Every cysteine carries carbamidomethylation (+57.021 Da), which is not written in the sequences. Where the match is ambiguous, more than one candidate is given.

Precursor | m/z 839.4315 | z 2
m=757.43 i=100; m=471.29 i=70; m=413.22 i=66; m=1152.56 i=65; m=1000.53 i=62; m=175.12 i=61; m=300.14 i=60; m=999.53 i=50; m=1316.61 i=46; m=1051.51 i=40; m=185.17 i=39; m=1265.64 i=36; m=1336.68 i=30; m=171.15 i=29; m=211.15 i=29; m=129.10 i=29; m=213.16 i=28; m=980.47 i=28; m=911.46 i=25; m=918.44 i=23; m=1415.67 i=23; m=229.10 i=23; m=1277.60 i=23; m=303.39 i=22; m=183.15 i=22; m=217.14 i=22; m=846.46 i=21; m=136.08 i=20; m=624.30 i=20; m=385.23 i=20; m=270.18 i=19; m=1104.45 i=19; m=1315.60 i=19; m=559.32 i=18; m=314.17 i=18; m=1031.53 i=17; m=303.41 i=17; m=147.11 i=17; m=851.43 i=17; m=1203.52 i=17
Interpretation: LPMALTAENLADQYK (99%)
Modified residues: none
Chemical formula: C74H120N18O24S
Monoisotopic mass: 1676.8444 Da
Bonds covered: 9 of 14
Protein: HL08109p (Acaa, Q9VL70)
Organism: Drosophila melanogaster
Neutral mass: 1676.848 Da
Order not fixed by the main ion series: L1-P2, N9-L10, A11-Y14
Labelled peaks:
| m/z | ion |
|---|---|
| 147.11 | y1 |
| 624.30 | y5 |
| 851.43 | y7 |
| 980.47 | y8 |
| 1051.51 | y9 |
| 1152.56 | y10 |
| 1265.64 | y11 |
| 1336.68 | y12 |
| 211.15 | b2 |
| 413.22 | b4 |
| 129.10 | y1-H2O |
| 183.15 | a2 |
| 385.23 | a4 |
| 300.14 | internal-PMA |
| 136.08 | immonium Y |

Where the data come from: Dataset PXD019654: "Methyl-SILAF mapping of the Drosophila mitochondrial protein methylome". The sample material stems from Drosophila melanogaster. Enzymatic digestion was performed using trypsin. Fragmentation mode: HCD.